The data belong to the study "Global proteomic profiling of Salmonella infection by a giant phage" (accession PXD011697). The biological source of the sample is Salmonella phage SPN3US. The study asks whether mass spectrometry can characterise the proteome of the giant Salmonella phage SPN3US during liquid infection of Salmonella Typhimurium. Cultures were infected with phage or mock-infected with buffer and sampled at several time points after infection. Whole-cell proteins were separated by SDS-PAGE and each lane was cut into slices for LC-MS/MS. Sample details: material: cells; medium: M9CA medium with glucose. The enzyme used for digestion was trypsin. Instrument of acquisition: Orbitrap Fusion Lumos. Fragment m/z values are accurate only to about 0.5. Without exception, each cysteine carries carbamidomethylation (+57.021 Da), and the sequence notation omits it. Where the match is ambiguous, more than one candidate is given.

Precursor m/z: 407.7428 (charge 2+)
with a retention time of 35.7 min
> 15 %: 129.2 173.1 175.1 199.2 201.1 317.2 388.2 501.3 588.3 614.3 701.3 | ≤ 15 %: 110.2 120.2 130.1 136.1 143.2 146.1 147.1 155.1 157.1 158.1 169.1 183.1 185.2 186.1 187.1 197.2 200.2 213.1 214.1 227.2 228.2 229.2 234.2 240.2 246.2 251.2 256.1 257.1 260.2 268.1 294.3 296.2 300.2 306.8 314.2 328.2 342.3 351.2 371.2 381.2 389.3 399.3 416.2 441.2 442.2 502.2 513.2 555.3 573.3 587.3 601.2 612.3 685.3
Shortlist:
1. EAIIAAAR | 99%
Chemical formula: C35H63N11O11; Theoretical neutral mass: 813.4709 Da; Precursor error: +0.2 ppm; Intensity explained: 53%; Bonds covered: 6 of 7; Residues whose order the peaks leave open: E1-A2
Peak annotations: y1-H2O (157.1) | a2 (173.1) | y1 (175.1) | b2-H2O (183.1) | b2 (201.1) | y2-NH3 (229.2) | y2 (246.2) | b3-H2O (296.2) | y3-NH3 (300.2) | b3 (314.2) | y3 (317.2) | y4-NH3 (371.2) | y4 (388.2) | y4 M+1 (389.3) | y5 (501.3) | y5 M+1 (502.2) | y6 (614.3)